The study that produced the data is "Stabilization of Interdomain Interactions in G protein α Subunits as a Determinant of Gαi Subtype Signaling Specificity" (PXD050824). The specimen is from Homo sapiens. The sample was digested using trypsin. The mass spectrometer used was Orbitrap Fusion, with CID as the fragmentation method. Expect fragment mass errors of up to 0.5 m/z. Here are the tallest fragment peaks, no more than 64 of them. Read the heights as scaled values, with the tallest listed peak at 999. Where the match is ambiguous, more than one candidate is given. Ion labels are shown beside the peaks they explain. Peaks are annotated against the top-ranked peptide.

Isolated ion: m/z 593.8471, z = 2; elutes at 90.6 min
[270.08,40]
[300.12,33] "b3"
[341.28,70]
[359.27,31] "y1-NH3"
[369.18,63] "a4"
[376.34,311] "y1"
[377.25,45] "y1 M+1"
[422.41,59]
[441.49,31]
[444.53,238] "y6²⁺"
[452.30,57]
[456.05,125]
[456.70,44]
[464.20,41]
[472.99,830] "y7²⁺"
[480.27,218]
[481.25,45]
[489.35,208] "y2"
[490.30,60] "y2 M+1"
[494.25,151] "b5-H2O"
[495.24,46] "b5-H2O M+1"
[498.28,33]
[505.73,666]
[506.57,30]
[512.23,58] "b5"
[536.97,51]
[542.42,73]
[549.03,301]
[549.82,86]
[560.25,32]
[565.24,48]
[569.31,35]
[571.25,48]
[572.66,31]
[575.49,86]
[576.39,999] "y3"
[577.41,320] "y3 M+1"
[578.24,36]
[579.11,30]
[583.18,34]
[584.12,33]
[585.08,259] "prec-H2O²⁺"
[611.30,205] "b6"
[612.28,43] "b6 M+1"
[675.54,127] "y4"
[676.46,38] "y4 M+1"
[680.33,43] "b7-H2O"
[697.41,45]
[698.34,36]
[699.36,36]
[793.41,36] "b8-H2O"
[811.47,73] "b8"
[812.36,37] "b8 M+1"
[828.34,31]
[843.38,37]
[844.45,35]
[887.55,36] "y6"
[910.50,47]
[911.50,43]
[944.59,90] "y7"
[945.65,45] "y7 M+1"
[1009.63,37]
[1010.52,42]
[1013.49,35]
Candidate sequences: {"LEGPDVSLK[TMT6plex]": "almost certain, 99%"}
Theoretical neutral mass: 1185.6808 Da
Intensity explained: 61%
Species: Homo sapiens
Measured neutral mass: 1185.680 Da